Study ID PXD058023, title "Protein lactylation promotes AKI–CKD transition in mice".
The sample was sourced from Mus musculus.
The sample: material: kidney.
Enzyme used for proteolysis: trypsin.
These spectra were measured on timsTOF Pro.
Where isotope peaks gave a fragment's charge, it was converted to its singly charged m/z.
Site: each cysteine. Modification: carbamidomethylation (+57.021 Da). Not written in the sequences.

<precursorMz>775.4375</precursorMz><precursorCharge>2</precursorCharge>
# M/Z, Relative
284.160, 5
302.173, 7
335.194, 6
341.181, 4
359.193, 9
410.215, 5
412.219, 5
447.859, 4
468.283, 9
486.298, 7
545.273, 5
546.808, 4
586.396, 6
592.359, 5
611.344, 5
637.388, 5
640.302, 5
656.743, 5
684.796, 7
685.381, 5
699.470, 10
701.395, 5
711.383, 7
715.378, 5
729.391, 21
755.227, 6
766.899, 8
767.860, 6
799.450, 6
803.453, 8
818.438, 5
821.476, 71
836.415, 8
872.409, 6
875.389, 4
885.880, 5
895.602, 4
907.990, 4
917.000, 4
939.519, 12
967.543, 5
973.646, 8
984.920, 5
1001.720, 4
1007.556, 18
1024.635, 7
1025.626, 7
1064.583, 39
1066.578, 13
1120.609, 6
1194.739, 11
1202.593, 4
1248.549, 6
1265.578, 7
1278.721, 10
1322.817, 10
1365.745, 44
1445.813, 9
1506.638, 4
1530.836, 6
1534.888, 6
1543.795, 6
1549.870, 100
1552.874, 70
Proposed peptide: ALSK[+86.0368]GWPLYLSTK
Confidence in the match: 0.90
Modifications: hydroxyisobutyrylation on K4
Error: +3.4 ppm
Share of listed intensity explained: 53%
Protein match: Isocitrate dehydrogenase [NADP] cytoplasmic (Idh1, O88844)
Protein positions: 200-212
Species: Mus musculus
Peptide ends: one end was not made by the enzyme
Order not fixed by the main ion series: A1-L2, P7-L8, Y9-L10, S11-K13
Peak assignments: internal-LST-H2O at 284.160, internal-LST at 302.173, y3+ at 335.194, internal-SK[+86.0368]G-H2O at 341.181, internal-SK[+86.0368]G at 359.193, b4-H2O+ at 468.283, b4+ at 486.298, internal-SK[+86.0368]GW at 545.273, y5+ at 611.344, b6-H2O+ at 711.383, b6+ at 729.391, y7-H2O+ at 803.453, y7+ at 821.476, b8+ at 939.519, y8+ at 1007.556, y9+ at 1064.583, y10+ at 1278.721, y11+ at 1365.745, p+ at 1549.870